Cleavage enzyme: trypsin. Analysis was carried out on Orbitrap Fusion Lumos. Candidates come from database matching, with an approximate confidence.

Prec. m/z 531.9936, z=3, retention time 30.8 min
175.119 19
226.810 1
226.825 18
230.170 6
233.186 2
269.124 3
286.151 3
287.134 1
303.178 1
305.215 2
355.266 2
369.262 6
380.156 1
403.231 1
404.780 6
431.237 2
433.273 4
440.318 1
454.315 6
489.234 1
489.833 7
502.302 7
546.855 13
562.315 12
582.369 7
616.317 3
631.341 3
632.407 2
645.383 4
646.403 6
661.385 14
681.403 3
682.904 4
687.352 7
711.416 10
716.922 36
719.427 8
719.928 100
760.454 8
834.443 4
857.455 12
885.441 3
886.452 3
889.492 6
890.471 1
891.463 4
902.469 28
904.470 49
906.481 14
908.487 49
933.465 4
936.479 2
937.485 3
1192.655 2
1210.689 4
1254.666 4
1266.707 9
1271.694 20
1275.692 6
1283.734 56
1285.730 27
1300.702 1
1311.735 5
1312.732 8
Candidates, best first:
1. (tmtpro)-K(tmtpro)AVANAQQR (0.90)
Mods: a TMTpro tag on the N-terminus and a TMTpro tag on K1
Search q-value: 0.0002
Neutral mass: 1592.959 Da
Residues whose order the peaks leave open: none
Annotation: y1 at 175.119, y2 at 303.178, y3 at 431.237, y5 at 616.317, y6 at 687.352, y8 at 857.455, b1²⁺ at 369.262, b2²⁺ at 404.780, b3²⁺ at 454.315, b4²⁺ at 489.833, b5²⁺ at 546.855, b6²⁺ at 582.369, b7²⁺ at 646.403, y2-NH3 at 286.151, intact tag at 305.215